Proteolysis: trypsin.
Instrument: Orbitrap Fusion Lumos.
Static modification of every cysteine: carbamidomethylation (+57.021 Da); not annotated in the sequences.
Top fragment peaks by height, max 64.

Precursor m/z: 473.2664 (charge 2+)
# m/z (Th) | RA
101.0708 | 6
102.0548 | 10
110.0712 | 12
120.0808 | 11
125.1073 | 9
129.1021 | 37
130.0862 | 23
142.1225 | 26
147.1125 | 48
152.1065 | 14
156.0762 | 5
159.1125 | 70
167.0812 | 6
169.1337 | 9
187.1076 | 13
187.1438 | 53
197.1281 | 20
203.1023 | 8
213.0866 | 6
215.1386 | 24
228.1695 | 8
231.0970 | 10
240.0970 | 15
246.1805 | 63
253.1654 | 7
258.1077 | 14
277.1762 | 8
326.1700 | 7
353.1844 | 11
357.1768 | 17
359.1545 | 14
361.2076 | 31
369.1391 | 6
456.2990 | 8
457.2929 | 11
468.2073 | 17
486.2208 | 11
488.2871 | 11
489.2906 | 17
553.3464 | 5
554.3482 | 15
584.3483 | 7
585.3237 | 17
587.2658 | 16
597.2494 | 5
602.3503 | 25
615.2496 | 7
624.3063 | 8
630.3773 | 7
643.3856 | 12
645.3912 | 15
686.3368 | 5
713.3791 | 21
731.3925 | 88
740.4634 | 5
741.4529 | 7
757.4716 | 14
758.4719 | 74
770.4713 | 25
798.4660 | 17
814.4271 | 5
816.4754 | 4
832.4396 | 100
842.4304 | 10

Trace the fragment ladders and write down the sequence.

With a charge of 2+, the precursor at m/z 473.2664 amounts to 944.518 Da as a neutral molecule.

Reading the y ions from the C-terminus, with water plus a proton (19.018) as the start:
y1 147.1125: +128.0947 = K
y2 246.1805: +99.0680 = V
y3 361.2076: +115.0271 = D
y5 602.3503: +241.1427 = perhaps L/I + Q (order unknown)
y6 731.3925: +129.0422 = E
y7 832.4396: +101.0471 = T
Subtracting the last y ion from MH+: 113.09 = L/I

Start at 1.007 (a proton) and follow the b series from the N-terminus:
b2 215.1386: +214.1313 = perhaps L/I + T (order unknown)
b(n) 585.3237: +370.1851 = an unread stretch
The last b ion falls 342.19 short of MH+ minus water, which corresponds to perhaps R + W (order unknown)

That gives LTE<gap 241.1427>DVK; these steps do not settle the rest. L = Leu or Ile.

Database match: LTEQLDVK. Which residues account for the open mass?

QL weighs 241.143, for the gap of 241.1427.
The peptide's calculated mass is 944.518 Da.

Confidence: secure
Peak assignments: 101.0708 (imm. Q), 102.0548 (imm. E), 129.1021 (y1-H2O), 130.0862 (y1-NH3), 147.1125 (y1), 187.1438 (a2), 197.1281 (b2-H2O), 203.1023 (internal-TE-CO), 213.0866 (internal-TE-H2O), 215.1386 (b2), 228.1695 (y2-H2O), 231.0970 (internal-TE), 240.0970 (internal-EQ-H2O), 246.1805 (y2), 258.1077 (internal-EQ), 326.1700 (b3-H2O), 357.1768 (internal-QLD), 359.1545 (internal-TEQ), 361.2076 (y3), 486.2208 (internal-EQLD), 585.3237 (b5), 602.3503 (y5), 713.3791 (y6-H2O), 731.3925 (y6), 814.4271 (y7-H2O), 832.4396 (y7)